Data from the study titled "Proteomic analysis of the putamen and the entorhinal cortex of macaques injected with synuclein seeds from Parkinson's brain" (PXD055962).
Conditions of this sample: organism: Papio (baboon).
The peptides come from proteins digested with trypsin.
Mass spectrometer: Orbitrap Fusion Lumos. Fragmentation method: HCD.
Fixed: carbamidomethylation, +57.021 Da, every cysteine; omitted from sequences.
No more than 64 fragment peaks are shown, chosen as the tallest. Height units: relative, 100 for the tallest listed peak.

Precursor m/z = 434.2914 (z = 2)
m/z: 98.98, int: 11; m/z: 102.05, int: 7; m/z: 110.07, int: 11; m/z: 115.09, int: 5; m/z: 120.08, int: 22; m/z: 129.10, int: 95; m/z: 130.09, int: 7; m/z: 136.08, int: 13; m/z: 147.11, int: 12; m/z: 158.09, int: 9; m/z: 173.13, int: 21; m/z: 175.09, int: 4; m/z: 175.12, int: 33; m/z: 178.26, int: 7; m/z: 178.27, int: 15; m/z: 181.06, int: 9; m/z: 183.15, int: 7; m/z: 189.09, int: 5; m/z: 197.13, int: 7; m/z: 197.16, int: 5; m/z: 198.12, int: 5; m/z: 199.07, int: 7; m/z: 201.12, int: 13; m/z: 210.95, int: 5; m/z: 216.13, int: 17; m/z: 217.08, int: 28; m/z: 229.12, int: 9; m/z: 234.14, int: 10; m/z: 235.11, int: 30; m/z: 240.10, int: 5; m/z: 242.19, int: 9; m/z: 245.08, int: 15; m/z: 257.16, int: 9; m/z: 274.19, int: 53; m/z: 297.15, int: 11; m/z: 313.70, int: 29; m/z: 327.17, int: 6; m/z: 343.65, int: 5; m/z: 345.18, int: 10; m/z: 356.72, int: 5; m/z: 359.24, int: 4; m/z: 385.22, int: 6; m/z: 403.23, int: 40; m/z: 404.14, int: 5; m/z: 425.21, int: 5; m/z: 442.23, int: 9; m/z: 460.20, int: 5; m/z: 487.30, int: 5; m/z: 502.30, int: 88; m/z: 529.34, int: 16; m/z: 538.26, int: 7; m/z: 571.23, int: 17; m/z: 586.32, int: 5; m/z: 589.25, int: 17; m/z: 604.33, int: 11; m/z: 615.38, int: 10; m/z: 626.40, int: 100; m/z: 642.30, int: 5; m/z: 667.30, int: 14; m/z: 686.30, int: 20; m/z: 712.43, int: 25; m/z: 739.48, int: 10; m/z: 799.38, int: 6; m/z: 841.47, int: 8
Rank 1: KLPGIIAR
Confidence in the match: 0.99
Modifications: none; Precursor mass error: -2.2 ppm; Cleavages seen: 5 of 7; From protein: Histamine N-methyltransferase (A0A2I3LYC6); Location: 39-46
Matched peaks:
y1-NH3 158.09
y1 175.12
b2 242.19
y6++ 313.70
y3 359.24
y5 529.34
y6 626.40
y7 739.48